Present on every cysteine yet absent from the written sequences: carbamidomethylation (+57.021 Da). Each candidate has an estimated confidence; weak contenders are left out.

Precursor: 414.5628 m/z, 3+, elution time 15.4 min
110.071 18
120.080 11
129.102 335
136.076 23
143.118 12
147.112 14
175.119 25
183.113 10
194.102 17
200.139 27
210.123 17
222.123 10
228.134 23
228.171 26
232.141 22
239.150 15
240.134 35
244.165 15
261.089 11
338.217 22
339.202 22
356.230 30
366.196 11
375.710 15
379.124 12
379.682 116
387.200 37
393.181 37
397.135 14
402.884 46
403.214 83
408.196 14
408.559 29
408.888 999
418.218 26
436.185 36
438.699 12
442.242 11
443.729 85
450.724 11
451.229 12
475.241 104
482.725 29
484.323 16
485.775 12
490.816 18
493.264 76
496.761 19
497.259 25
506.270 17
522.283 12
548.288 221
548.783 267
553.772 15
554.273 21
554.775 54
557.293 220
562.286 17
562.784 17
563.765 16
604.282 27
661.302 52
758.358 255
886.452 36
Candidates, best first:
#1 KQVKPGEGWGR (almost certain)
Mass error: -0.9 ppm
Neutral mass: 1240.667 Da
Order taken from the database: none
Annotated peaks:
y1	175.119
y2	232.141
y3	418.218
y4	475.241
y5	604.282
y6	661.302
y7	758.358
y7^2	379.682
y8	886.452
y8^2	443.729
y9^2	493.264
y10^2	557.293
b3	356.230
b4	484.323
y10-18^2	548.288
y10-17^2	548.783
b2-18	239.150
b2-17	240.134
b2-18^2	120.080
b3-18	338.217
b3-17	339.202
b7-17^2	375.710
b9-17^2	497.259
parent-18^3	408.559
parent-17^3	408.888
internal QV-28	200.139
internal QV	228.134
internal VK	228.171

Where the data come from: Recorded for this sample: run type: standard. Precursor fragmentation: HCD. Origin: chemical peptide synthesis.